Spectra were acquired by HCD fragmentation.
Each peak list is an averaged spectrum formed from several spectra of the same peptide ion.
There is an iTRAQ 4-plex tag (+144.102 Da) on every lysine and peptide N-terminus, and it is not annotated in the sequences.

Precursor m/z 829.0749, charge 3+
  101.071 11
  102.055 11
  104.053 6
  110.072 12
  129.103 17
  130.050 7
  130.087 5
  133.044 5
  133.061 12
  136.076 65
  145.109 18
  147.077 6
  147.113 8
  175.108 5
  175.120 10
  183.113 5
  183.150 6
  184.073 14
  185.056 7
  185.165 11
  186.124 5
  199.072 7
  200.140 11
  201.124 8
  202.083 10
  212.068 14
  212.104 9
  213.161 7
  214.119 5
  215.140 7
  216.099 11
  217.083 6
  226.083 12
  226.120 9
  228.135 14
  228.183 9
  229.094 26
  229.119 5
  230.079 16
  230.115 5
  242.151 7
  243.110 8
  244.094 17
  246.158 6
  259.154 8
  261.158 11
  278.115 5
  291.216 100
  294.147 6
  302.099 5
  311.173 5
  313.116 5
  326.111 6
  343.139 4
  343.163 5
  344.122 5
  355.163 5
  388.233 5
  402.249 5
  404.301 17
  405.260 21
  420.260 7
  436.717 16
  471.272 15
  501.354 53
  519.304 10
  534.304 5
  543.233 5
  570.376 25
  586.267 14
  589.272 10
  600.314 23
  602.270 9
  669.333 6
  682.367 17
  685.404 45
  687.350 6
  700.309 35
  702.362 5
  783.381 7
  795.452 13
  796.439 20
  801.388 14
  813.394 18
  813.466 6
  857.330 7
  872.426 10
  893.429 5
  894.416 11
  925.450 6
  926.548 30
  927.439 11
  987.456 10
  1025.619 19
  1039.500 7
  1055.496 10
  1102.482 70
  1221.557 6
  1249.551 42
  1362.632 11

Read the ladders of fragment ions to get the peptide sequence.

From precursor m/z 829.0749 and charge 3+, the neutral mass comes to 2484.203 Da.

Reading the y ions from the C-terminus, with water plus a proton (19.018) as the start:
y1 291.216: +272.198 = K(+144.10)
y2 404.301: +113.085 = L/I
y3 501.354: +97.053 = P
y? 783.381: +282.027 = an unread stretch
Remaining mass between the last y ion and MH+: 1701.83 = an unread stretch

b ladder (N-terminus first), start = proton (1.007):
b1 246.158: +245.151 = T with the terminal +144.10
b3 471.272: +225.114 = perhaps P + Q (order unknown)
b4 600.314: +129.042 = E
b5 687.350: +87.036 = S
b6 801.388: +114.038 = N
b7 872.426: +71.038 = A
b8 987.456: +115.030 = D
b9 1102.482: +115.026 = D
b10 1249.551: +147.069 = F
b11 1362.632: +113.081 = L/I

b 1362.632 plus y 783.381 differs from the neutral mass plus two protons by 340.20 = an unread stretch

Combined: T[gap 225.114]ESNADDFL[gap 340.20][gap 282.027]PLK. These steps give only the mass of each gap. Leu and Ile weigh the same, so both are written L.

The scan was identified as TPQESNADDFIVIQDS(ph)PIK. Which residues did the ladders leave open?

PQ accounts for the 225.114 gap (calc. 225.111).
VIQ accounts for the 340.20 gap (calc. 340.211).
DS(ph) accounts for the 282.027 gap (calc. 282.025).
The peptide's calculated mass is 2484.203 Da.

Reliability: confident, 99%
Assignments: 101.07 = immonium Q | 102.06 = immonium E | 145.11 = whole tag | 184.07 = internal SN-H2O | 185.17 = internal IV-CO | 199.07 = internal ES-H2O | 202.08 = internal SN | 213.16 = internal IV | 216.10 = internal QD-CO | 217.08 = internal ES | 226.12 = internal PQ | 242.15 = internal IQ | 244.09 = internal QD | 246.16 = b1 | 261.16 = internal FI | 291.22 = y1 | 302.10 = internal ADD | 355.16 = internal PQE | 404.30 = y2 | 471.27 = b3 | 501.35 = y3 | 570.38 = y4-H3PO4 | 600.31 = b4 | 669.33 = b5-H2O | 685.40 = y5-H3PO4 | 687.35 = b5 | 783.38 = y5 | 801.39 = b6 | 813.47 = y6-H3PO4 | 872.43 = b7 | 893.43 = y6-H2O | 894.42 = y6-NH3 | 926.55 = y7-H3PO4 | 987.46 = b8 | 1025.62 = y8-H3PO4 | 1102.48 = b9 | 1221.56 = a10 | 1249.55 = b10 | 1362.63 = b11